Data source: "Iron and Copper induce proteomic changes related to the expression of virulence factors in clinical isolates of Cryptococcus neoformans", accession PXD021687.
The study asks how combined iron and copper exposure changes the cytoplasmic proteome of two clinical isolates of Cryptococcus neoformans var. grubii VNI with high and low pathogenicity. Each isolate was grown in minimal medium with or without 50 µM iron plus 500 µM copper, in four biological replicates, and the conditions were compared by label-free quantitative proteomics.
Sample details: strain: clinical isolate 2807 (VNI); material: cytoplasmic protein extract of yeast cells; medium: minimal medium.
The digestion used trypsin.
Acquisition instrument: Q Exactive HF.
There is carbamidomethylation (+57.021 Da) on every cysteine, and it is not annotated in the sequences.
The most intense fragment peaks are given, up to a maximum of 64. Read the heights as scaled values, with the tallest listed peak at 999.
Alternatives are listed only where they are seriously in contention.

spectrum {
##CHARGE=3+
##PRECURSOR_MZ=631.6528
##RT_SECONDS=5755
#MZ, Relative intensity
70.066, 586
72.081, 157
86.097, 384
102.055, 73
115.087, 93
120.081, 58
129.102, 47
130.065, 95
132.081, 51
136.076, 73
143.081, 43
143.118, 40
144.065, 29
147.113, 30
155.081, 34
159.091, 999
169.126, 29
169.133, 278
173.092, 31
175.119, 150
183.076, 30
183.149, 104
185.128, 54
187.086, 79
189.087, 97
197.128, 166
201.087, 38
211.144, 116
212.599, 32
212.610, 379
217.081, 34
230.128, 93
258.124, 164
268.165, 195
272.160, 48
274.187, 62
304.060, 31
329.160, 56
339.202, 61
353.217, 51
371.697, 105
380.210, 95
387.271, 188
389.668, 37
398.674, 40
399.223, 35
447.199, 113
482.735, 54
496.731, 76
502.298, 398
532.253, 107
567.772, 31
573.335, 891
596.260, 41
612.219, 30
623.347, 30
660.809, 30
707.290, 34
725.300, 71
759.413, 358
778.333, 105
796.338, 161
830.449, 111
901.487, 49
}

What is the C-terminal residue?
Arginine, i.e. R.

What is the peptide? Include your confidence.
EANCHLAPVAAWADIVR - high

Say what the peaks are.
  175.119 y1
  274.187 y2
  387.271 y3
  502.298 y4
  573.335 y5
  759.413 y6
  380.210 y6(2+)
  830.449 y7
  901.487 y8
  201.087 b2
  612.219 b5
  725.300 b6
  796.338 b7
  398.674 b7(2+)
  447.199 b8(2+)
  496.731 b9(2+)
  532.253 b10(2+)
  567.772 b11(2+)
  660.809 b12(2+)
  371.697 y6-NH3(2+)
  183.076 b2-H2O
  707.290 b6-H2O
  778.333 b7-H2O
  389.668 b7-H2O(2+)
  102.055 a1
  173.092 a2
  115.087 int(AA-CO)
  143.081 int(AA)
  169.133 int(PV-CO)
  185.128 int(LA)
  197.128 int(PV)
  230.128 int(AW-CO)
  258.124 int(AW)
  268.165 int(APV)
  329.160 int(AAW)
  339.202 int(APVA)
  399.223 int(ADIV)
  70.066 imm(P)
  72.081 imm(V)
  86.097 imm(L/I)
  159.091 imm(W)

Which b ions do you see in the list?
b2, b5, b6, b7, b8, b9, b10, b11 and b12.

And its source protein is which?
Nuclease I (CNAG_00264, J9VDQ8), residues 51 to 67.